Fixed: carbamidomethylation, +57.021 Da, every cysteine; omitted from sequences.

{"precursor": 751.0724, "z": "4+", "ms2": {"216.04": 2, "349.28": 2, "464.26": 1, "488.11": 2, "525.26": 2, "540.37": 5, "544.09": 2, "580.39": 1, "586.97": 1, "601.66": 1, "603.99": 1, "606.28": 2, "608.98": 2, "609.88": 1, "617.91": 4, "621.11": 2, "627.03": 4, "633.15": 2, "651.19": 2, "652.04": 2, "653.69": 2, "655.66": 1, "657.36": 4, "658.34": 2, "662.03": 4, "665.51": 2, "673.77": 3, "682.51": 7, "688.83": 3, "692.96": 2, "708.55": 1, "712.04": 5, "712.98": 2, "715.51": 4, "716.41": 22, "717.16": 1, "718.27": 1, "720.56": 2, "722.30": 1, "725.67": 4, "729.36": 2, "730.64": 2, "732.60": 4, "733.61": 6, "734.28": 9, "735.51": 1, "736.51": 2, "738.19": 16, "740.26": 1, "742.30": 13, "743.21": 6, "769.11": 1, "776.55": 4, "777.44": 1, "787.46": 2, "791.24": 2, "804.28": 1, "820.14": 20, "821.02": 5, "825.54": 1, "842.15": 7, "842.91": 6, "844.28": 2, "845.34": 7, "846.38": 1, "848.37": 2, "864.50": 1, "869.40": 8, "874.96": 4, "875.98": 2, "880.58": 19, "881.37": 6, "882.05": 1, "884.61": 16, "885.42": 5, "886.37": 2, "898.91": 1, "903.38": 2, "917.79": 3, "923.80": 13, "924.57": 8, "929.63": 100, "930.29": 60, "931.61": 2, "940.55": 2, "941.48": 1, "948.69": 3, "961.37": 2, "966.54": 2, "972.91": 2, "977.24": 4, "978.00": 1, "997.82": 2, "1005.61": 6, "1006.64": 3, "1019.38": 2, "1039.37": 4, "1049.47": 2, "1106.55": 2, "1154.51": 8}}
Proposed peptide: SQFDNRDEGGQESETDFSSANISHSEK
Posterior probability: 0.99
Runners-up: none
Chemical formula: C121H181N37O53 | Calculated mass: 3000.2605 Da | Backbone bonds with an ion: 7 of 26 | Precursor neutral mass: 3000.260 Da | Order not fixed by the main ion series: S1-Q2, F3-E8, T15-K27
Interpreted peaks: 712.04 y13^2 | 776.55 y14^2 +E | 820.14 y15^2 +S | 884.61 y16^2 +E | 1005.61 y19^2 +GGQ | 929.63 y25^3 | 1106.55 b10 | 845.34 b7-18 | 880.58 y24^3 or b24^3 | 923.80 y25-18^3 or y25-17^3 | 846.38 b7-18 13C

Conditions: Taxonomy: Magallana gigas. Conditions of this sample: material: gill mitochondria; extract: phosphoprotein-enriched mitochondrial proteins. Peptides were generated by digestion with trypsin. Expect fragment mass errors of up to 0.5 m/z.